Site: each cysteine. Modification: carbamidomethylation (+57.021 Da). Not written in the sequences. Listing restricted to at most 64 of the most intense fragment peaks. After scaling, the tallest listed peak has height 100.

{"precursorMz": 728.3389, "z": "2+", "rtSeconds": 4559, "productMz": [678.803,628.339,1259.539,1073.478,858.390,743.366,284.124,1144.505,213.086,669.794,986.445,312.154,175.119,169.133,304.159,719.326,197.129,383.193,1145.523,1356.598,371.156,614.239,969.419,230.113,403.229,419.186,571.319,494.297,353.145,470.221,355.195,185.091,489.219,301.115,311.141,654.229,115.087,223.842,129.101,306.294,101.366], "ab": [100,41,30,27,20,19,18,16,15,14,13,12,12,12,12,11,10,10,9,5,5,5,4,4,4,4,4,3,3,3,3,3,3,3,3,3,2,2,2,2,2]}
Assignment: VPDASQDDGPAVER (prob. 99%)
Theoretical neutral mass: 1454.6638 Da; Matched intensity: 90%; Cleavages seen: 12 of 13; Neutral mass: 1454.663 Da; Order not shown by the fragments: P10-A11
Fragment ions:
678.80 y13++
628.34 y6
1259.54 y12
1073.48 y10
858.39 y8
743.37 y7
284.12 internal PDA
1144.51 y11
213.09 internal PD
669.79 y13-H2O++
986.45 y9
312.15 b3
175.12 y1
169.13 a2
304.16 y2
719.33 precursor-H2O++
197.13 b2
383.19 b4
1356.60 y13
371.16 internal PDAS
614.24 internal PDASQD
969.42 y9-NH3
403.23 y3
571.32 y5
470.22 b5
355.20 a4
185.09 internal PD-CO

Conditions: organism=Homo sapiens. Experimental condition: fraction: 01. Cleavage enzyme: trypsin. Spectra were acquired by HCD fragmentation.